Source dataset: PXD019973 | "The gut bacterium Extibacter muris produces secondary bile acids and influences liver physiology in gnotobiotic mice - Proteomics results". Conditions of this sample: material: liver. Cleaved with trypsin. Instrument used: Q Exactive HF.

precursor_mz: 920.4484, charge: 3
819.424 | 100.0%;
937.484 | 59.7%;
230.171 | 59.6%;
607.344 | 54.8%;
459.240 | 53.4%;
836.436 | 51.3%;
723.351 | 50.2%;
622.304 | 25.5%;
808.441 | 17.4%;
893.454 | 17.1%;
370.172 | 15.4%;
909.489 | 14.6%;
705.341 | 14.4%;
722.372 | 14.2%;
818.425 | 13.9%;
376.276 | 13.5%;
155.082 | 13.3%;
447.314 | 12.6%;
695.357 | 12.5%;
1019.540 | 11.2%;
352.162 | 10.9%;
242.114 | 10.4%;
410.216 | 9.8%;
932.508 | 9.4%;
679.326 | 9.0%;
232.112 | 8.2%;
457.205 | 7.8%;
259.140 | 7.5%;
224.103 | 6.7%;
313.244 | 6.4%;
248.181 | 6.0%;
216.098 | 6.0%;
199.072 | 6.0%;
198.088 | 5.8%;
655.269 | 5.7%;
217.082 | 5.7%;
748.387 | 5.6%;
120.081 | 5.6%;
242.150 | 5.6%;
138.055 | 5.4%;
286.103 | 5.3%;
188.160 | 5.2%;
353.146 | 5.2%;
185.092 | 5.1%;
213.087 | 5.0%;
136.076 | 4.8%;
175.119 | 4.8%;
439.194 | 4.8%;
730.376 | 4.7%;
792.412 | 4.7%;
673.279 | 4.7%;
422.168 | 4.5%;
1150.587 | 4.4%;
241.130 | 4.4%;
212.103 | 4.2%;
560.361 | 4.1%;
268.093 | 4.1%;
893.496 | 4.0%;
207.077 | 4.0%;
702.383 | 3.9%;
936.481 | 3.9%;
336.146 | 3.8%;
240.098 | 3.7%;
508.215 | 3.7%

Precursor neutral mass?
Subtract 1.00728 from the m/z and multiply the result by 3: 2758.323 Da.

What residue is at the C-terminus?
Alanine (A).

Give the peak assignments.
447.314,y2
607.344,y3
722.372,y4
819.424,y5
410.216,y5^2+
932.508,y6
1019.540,y7
1150.587,y8
459.240,b3
622.304,b4
723.351,b5
836.436,b6
937.484,b7
705.341,b5-H2O
818.425,b6-H2O
695.357,a5
808.441,a6
909.489,a7
155.082,internal PG
185.092,internal PD-CO
198.088,internal SQ-H2O
199.072,internal SE-H2O
213.087,internal PD
216.098,internal SQ
217.082,internal SE
224.103,internal PGS-H2O
242.114,internal PGS
370.172,internal PGSQ
457.205,internal PGSQS
730.376,internal PDC[Carbamidomethyl]K[TMT6plex]
136.076,immonium Y
230.171,tag ion

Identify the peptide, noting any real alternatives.
#1 [TMT6plex]-GGDYTLTPGSQSSEMSLPDC[Carbamidomethyl]K[TMT6plex]A (very strong)

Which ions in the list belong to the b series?
b3, b4, b5, b6 and b7.

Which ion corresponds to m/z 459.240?
You are looking at b3 at m/z 459.240, which corresponds to the first 3 residues (GGD), charge 1+.